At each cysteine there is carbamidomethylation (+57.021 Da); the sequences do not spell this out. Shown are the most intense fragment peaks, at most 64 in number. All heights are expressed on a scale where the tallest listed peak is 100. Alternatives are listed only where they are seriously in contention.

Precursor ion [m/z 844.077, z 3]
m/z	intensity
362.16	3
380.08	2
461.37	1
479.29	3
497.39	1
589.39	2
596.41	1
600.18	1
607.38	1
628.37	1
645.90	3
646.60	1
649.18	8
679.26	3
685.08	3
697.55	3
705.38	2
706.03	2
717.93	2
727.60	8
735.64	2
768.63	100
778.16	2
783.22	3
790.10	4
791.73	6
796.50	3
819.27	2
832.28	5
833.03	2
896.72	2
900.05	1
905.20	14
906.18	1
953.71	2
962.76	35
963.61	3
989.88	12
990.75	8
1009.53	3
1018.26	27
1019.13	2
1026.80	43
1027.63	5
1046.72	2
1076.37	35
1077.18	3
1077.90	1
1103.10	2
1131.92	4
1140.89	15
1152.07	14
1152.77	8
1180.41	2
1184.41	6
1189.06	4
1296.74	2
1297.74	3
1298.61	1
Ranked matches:
1) YSEVQDNLQYLEDHVTVINDK[Label:13C(6)15N(2)] [confident, 99%]
PTMs: a heavy SILAC label on K21
Elemental formula: C104[13C]6H168N26[15N]2O40
Intensity explained: 40%
Cleavages seen: 11 of 20
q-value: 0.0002
Protein match: Septation ring formation regulator EzrA (ezrA, A6QHQ1)
Position in protein: 378-398
Species: Staphylococcus aureus
Stretches of unproven order: N7-L8, L11-H14, T16-K21
Ions assigned:
697.55: y6
796.50: y7
645.90: y11++
727.60: y12++
791.73: y13++
905.20: y15++
962.76: y16++
1026.80: y17++
1076.37: y18++
1140.89: y19++
1184.41: y20++
362.16: b3-H2O
705.38: b6-NH3

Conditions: The origin of the sample is Staphylococcus aureus subsp. aureus str. Newman. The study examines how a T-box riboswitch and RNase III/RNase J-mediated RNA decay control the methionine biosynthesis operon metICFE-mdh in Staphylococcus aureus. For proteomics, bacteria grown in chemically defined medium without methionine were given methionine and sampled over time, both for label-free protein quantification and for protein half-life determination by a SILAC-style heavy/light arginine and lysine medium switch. Recorded for this sample: strain: Newman; material: cells; medium: chemically defined medium without methionine; treatment: methionine addition after methionine deprivation; dose: 10 mM methionine. Digestion of the proteins employed trypsin. Fragments were measured at unit resolution, so match them within 0.5 m/z.